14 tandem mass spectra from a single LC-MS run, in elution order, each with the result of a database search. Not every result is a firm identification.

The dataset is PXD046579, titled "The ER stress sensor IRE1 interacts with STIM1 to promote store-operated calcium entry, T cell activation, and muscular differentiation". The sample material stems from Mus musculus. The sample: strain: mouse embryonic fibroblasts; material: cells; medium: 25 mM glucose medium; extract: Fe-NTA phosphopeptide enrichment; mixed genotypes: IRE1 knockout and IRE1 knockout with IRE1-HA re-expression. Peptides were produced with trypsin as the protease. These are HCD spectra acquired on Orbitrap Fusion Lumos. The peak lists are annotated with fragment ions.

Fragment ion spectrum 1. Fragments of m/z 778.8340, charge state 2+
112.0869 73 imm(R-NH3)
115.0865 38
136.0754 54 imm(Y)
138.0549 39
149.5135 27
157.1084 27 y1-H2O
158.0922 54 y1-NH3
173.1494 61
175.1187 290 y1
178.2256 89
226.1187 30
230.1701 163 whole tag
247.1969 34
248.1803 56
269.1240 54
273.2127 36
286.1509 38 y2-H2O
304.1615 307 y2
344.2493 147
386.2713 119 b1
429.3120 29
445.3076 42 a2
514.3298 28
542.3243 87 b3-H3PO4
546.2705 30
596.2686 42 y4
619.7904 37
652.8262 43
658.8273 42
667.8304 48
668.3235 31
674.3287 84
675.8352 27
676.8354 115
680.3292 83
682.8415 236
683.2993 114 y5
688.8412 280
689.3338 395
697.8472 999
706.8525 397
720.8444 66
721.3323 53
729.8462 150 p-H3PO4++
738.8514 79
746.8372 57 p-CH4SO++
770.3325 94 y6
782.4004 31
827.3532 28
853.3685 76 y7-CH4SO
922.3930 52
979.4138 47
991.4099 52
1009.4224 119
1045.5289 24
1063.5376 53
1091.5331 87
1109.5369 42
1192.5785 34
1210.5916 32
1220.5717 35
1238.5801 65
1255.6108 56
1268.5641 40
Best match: [TMT6plex]-RSS[Phospho]M[Oxidation]SSYEER (low, 50%) or [TMT6plex]-RS[Phospho]SM[Oxidation]SSYEER (low, 45%)

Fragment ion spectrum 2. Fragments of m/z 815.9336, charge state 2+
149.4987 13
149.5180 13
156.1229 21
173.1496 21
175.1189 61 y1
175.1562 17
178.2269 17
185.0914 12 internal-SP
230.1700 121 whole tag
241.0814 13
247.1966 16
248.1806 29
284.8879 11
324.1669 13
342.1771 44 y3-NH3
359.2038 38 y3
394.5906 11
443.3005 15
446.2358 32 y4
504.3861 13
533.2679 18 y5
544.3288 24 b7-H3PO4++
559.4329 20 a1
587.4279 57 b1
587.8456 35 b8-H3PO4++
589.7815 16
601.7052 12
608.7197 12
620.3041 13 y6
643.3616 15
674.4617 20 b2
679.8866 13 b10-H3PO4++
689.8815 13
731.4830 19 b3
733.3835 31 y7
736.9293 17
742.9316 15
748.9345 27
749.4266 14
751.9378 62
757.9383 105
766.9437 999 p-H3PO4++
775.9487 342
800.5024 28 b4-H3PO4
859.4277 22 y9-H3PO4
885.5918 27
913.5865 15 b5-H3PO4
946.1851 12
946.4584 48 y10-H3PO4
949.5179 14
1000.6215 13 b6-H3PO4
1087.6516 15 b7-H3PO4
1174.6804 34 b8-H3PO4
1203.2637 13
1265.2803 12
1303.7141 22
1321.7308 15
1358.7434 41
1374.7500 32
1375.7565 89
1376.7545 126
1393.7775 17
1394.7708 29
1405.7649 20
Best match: [TMT6plex]-K[TMT6plex]SGS[Phospho]ISSSPSR (high, 99%)

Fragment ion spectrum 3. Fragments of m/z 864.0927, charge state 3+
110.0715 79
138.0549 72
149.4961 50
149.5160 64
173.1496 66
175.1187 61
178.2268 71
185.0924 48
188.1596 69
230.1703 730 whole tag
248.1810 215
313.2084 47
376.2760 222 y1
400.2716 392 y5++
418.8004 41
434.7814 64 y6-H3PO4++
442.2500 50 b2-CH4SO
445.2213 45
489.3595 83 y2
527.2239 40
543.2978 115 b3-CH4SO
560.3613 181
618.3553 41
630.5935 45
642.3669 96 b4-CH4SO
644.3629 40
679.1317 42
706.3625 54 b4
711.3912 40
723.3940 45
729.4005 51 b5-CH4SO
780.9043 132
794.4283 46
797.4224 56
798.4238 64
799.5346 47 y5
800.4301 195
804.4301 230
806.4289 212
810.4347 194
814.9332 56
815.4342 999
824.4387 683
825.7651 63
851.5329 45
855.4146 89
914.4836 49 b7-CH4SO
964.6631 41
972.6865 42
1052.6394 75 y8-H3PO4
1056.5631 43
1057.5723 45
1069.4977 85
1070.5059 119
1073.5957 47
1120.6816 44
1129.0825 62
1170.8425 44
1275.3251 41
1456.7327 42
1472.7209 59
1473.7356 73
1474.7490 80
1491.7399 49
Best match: [TMT6plex]-M[Oxidation]ETVSNASSSSNPSS[Phospho]PGRIK[TMT6plex] (medium, 65%) or [TMT6plex]-M[Oxidation]ETVS[Phospho]NASSSSNPSSPGRIK[TMT6plex] (very low, 20%)

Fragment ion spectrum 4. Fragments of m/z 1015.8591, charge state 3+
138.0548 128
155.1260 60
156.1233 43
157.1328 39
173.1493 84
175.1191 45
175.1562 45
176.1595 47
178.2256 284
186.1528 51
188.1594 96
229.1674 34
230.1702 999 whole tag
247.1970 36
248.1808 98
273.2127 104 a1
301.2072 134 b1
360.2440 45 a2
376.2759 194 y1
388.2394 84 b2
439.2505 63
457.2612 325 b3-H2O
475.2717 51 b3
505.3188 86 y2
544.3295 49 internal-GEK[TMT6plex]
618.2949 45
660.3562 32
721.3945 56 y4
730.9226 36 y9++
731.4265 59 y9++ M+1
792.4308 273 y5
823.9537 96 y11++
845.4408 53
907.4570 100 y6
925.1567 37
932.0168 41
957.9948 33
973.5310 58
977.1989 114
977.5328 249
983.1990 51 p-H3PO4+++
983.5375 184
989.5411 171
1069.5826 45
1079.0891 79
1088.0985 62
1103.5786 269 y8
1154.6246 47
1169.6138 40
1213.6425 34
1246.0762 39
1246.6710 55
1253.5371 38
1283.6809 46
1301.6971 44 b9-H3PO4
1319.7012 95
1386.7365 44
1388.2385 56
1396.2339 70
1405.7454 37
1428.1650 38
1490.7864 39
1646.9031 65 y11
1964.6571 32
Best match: [TMT6plex]-ASSPS[Phospho]GK[TMT6plex]MDGEK[TMT6plex]PVDASEEK[TMT6plex] (medium, 75%) or [TMT6plex]-ASS[Phospho]PSGK[TMT6plex]MDGEK[TMT6plex]PVDASEEK[TMT6plex] (very low, 20%)

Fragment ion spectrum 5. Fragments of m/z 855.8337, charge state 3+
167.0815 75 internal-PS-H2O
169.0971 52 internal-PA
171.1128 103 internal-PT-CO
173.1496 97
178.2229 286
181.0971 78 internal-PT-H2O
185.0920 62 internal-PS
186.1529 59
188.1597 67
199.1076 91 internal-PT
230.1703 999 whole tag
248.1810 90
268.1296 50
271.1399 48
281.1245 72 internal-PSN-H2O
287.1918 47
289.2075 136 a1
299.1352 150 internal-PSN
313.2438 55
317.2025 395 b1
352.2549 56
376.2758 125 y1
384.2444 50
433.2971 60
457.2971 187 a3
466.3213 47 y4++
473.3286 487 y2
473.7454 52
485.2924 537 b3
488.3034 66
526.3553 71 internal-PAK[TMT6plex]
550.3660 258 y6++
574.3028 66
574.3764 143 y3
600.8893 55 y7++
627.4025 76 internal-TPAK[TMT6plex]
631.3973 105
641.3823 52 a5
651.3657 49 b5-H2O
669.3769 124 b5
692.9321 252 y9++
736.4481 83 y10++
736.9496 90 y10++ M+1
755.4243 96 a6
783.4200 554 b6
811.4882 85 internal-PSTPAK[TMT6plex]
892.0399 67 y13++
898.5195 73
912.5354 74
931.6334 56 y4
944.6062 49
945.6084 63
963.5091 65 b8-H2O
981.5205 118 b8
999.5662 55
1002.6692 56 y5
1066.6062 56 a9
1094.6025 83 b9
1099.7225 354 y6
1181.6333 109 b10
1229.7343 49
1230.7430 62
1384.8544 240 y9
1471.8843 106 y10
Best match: [TMT6plex]-SPAPSNPTLSPSTPAK[TMT6plex]TPK[TMT6plex] (high, 99%)

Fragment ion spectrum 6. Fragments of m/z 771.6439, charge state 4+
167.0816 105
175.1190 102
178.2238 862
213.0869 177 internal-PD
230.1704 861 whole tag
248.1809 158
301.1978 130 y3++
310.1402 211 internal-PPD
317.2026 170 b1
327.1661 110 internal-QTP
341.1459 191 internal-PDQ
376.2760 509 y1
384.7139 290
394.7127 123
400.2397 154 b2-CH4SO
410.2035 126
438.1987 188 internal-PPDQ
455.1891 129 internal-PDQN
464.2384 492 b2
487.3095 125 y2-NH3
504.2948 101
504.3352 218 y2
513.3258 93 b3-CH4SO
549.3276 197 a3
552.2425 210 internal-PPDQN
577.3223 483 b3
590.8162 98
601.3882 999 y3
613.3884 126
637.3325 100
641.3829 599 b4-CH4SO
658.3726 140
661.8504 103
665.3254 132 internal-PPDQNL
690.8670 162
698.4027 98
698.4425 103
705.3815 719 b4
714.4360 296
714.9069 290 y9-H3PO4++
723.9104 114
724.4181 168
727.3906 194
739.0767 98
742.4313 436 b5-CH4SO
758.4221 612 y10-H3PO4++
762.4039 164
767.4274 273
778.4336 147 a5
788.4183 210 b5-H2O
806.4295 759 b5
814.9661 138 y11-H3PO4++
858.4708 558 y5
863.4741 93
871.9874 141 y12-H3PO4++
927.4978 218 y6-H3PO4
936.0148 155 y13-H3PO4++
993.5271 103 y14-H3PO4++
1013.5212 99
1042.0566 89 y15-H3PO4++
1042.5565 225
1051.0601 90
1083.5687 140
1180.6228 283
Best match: [TMT6plex]-SM[Oxidation]LQTPPDQNLSGSK[TMT6plex]S[Phospho]PC[Carbamidomethyl]PQK[TMT6plex] (fairly high, 90%)

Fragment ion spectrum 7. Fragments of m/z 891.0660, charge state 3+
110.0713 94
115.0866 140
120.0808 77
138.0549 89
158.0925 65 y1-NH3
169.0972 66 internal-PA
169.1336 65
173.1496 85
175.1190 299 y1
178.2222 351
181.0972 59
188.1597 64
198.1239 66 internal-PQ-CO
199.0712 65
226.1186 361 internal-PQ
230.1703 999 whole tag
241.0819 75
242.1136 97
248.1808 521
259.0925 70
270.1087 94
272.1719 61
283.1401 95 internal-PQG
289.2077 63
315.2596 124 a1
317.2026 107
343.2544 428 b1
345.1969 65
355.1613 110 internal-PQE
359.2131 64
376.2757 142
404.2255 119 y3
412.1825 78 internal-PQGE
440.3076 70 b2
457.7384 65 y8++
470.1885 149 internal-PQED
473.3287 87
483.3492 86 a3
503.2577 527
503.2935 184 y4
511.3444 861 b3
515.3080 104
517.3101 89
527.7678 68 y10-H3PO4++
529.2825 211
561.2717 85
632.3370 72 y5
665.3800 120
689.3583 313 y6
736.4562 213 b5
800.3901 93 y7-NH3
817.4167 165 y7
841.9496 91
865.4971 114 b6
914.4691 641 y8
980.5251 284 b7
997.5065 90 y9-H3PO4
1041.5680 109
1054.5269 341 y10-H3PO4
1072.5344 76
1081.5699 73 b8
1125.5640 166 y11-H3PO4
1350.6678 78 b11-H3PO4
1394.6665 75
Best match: [TMT6plex]-LPAPQEDTAS[Phospho]EAGT[Phospho]PQGEVQTR (fairly high, 90%) or [TMT6plex]-LPAPQEDT[Phospho]ASEAGT[Phospho]PQGEVQTR (very low, 5%)

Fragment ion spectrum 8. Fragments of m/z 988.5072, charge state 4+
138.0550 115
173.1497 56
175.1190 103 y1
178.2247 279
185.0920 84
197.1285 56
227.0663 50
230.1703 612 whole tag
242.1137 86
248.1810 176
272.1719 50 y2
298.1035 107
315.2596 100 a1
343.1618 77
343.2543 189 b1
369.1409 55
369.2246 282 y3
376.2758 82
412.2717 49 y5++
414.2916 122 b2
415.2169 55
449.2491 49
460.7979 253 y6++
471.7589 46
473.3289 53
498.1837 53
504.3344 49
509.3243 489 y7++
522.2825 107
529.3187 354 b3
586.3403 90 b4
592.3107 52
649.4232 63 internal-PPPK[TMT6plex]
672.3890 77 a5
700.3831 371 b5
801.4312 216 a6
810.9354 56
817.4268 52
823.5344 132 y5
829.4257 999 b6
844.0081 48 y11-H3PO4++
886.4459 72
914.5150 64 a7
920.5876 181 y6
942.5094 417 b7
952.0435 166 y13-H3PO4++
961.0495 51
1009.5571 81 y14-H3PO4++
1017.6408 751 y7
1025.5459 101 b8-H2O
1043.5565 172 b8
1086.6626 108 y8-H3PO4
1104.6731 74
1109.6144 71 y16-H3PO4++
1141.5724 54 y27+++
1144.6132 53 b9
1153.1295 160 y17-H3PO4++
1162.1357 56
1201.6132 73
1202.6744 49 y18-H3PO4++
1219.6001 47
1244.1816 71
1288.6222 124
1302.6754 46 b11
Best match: [TMT6plex]-IADGNEITTGTM[Oxidation]VSSIDSEK[TMT6plex]QDS[Phospho]PPPK[TMT6plex]PPR (fairly high, 90%) or [TMT6plex]-IADGNEITTGTM[Oxidation]VSSIDS[Phospho]EK[TMT6plex]QDSPPPK[TMT6plex]PPR (very low, 10%)

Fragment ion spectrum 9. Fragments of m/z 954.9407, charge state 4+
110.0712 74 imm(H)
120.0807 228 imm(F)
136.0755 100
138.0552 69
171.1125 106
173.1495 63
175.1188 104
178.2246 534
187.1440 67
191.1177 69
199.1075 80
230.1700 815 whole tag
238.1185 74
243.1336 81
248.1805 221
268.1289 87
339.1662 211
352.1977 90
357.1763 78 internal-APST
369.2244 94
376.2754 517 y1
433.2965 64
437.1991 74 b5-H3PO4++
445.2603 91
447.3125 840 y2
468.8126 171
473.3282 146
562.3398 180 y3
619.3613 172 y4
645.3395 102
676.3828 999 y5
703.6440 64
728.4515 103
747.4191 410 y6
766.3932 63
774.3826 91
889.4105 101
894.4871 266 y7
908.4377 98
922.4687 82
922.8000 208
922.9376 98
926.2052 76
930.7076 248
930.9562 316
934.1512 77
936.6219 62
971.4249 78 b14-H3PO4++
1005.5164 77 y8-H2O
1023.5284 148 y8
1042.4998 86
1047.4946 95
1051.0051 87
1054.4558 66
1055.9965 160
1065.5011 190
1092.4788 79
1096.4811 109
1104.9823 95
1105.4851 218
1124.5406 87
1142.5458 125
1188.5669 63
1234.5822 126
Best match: [TMT6plex]-HRS[Phospho]NS[Phospho]FSDEREFSAPSTPTGTLEFAGGDAK[TMT6plex] (very low, 35%) or [TMT6plex]-HRSNSFS[Phospho]DEREFS[Phospho]APSTPTGTLEFAGGDAK[TMT6plex] (very low, 15%) or [TMT6plex]-HRSNS[Phospho]FSDEREFS[Phospho]APSTPTGTLEFAGGDAK[TMT6plex] (very low, 10%) or [TMT6plex]-HRS[Phospho]NSFSDEREFS[Phospho]APSTPTGTLEFAGGDAK[TMT6plex] (very low, 5%)

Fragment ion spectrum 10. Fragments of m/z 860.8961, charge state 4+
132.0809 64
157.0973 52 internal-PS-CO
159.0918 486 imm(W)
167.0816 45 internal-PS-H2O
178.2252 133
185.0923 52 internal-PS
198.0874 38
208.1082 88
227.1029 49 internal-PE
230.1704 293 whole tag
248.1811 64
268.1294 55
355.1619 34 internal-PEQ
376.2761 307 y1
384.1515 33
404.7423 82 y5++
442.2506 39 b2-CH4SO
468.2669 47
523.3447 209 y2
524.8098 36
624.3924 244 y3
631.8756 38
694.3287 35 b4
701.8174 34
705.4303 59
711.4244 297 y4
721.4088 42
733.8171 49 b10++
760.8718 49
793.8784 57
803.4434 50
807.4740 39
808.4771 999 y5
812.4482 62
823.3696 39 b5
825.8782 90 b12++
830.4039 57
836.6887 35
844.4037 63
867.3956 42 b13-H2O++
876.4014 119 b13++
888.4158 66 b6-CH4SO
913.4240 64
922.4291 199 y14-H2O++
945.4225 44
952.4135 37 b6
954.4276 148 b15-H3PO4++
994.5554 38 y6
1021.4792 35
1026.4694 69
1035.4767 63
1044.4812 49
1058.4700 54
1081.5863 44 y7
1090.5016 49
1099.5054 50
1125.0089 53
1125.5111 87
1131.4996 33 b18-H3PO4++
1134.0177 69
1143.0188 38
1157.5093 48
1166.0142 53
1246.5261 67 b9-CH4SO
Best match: [TMT6plex]-M[Oxidation]ESTEENEDRLATSS[Phospho]PEQSWPSTFK[TMT6plex] (medium, 80%) or [TMT6plex]-M[Oxidation]ESTEENEDRLATS[Phospho]SPEQSWPSTFK[TMT6plex] (very low, 15%) or [TMT6plex]-M[Oxidation]ESTEENEDRLAT[Phospho]SSPEQSWPSTFK[TMT6plex] (very low, 5%)

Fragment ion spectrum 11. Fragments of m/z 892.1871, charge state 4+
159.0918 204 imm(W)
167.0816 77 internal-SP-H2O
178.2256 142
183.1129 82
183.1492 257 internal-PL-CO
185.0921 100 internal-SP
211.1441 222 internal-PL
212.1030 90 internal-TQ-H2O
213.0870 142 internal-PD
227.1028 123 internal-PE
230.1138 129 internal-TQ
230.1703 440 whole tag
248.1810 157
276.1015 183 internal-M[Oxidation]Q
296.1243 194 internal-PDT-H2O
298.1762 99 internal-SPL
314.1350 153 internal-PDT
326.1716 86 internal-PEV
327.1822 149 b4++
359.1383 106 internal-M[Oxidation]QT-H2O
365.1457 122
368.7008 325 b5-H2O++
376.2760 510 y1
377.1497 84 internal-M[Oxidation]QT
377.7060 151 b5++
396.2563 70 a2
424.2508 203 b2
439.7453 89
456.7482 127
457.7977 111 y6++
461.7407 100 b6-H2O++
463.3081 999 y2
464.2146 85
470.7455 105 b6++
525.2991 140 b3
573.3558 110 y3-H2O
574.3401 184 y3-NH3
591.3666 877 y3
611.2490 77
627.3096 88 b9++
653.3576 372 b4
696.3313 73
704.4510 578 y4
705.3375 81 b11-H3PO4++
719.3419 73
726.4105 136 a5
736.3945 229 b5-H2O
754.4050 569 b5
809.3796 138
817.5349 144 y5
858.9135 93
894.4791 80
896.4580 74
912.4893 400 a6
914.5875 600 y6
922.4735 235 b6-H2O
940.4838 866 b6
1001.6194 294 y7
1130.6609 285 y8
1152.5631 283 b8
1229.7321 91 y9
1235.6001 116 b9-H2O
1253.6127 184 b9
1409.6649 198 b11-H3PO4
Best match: [TMT6plex]-GHTQTWPDTSS[Phospho]PEVM[Oxidation]QTQVESPLLQSK[TMT6plex] (medium, 80%) or [TMT6plex]-GHTQTWPDTS[Phospho]SPEVM[Oxidation]QTQVESPLLQSK[TMT6plex] (very low, 20%)

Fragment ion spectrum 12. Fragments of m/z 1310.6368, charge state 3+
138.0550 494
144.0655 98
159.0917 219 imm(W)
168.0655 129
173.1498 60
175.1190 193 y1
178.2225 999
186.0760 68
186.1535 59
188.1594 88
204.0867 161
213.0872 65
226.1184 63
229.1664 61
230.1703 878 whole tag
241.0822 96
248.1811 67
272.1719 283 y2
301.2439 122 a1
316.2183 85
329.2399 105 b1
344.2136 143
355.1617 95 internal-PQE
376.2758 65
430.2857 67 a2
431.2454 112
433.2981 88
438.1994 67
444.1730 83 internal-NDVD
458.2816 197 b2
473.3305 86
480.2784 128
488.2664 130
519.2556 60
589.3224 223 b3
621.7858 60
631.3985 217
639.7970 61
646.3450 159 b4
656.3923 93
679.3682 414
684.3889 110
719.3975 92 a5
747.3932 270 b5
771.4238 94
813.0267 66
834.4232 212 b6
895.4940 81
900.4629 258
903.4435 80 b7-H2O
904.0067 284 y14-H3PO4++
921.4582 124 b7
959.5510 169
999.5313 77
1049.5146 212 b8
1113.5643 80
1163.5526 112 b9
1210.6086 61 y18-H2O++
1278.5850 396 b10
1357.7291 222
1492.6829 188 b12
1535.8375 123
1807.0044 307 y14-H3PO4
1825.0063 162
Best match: [TMT6plex]-VEMGTSSQNDVDM[Oxidation]SWIPQETLNQINK[TMT6plex]AS[Phospho]PR (fairly high, 85%) or [TMT6plex]-VEMGTSSQNDVDM[Oxidation]SWIPQET[Phospho]LNQINK[TMT6plex]ASPR (very low, 5%)

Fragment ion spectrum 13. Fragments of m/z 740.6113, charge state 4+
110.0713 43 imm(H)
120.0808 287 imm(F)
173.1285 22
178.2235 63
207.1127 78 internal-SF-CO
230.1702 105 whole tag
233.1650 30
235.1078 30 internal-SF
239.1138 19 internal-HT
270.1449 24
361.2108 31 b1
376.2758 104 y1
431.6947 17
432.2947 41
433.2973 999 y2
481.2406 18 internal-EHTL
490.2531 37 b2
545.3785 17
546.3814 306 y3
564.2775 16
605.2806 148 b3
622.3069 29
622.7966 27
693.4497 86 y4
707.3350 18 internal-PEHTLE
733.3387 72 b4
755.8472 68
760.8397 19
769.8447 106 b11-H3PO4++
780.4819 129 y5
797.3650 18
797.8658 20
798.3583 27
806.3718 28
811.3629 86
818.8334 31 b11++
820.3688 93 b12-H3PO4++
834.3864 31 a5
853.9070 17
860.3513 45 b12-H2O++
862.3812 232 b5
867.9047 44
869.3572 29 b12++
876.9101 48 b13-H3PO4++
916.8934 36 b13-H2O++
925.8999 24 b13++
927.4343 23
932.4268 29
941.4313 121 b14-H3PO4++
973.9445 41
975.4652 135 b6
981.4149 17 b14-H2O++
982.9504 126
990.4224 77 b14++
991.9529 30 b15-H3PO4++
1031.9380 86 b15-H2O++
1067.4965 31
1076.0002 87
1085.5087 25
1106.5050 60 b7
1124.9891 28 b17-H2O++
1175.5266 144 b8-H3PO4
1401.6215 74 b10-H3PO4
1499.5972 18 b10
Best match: [TMT6plex]-MEDQELMS[Phospho]PEHTLETVSFLGK[TMT6plex] (high, 99%)

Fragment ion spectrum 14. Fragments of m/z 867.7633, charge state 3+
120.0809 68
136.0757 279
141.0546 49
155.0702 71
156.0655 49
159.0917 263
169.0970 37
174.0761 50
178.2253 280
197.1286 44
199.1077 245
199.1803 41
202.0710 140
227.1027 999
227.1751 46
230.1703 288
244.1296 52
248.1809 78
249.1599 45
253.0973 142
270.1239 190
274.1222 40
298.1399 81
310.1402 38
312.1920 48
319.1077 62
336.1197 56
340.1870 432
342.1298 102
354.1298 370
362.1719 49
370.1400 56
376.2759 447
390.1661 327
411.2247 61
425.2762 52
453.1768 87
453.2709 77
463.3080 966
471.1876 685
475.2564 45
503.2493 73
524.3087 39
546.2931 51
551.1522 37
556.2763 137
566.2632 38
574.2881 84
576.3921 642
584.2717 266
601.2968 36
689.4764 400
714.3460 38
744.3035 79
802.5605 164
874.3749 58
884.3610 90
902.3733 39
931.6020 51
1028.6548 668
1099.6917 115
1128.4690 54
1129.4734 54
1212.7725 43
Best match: no reliable match